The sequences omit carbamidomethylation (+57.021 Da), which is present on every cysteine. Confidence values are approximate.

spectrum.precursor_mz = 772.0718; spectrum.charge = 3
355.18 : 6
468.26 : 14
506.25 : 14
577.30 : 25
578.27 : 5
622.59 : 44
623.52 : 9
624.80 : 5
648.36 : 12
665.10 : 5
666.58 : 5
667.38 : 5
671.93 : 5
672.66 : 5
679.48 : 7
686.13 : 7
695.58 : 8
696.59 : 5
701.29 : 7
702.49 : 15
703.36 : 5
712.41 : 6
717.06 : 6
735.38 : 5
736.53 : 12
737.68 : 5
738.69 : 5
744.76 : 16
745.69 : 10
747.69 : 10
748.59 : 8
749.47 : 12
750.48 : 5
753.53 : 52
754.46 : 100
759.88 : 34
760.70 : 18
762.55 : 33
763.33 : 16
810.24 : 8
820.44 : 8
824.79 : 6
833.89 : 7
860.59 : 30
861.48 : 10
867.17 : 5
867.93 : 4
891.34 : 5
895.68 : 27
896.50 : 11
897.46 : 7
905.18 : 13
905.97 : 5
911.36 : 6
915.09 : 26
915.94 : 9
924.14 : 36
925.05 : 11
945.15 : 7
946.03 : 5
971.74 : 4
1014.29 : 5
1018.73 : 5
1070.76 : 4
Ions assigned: {"506.25": "y3+", "577.30": "y4+", "648.36": "y5+", "749.47": "y6+", "820.44": "y7+", "702.49": "y14++", "924.14": "y19++", "355.18": "b4+", "468.26": "b5+", "753.53": "b8+", "712.41": "b16++", "905.18": "b21++", "915.09": "y19-H2O++", "860.59": "b20-H2O++", "578.27": "y4+ M+1", "750.48": "y6+ M+1"}
Candidate peptides:
* ALAVLPSTSAPASGEAAATAAW[+31.9898]LR - 0.40
Measured neutral mass: 2313.194 Da

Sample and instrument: This one is from Chlamydomonas reinhardtii. Conditions of this sample: run type: fraction series; strain: UTEX 2337 (cell wall-less); material: whole cells; extract: nuclear extract (CelLytic PN kit); method: size exclusion fractionation (BioSep-SEC-s4000), Orbitrap Fusion; fraction: 14. Digested with trypsin. Fragment tolerance: 0.5 m/z.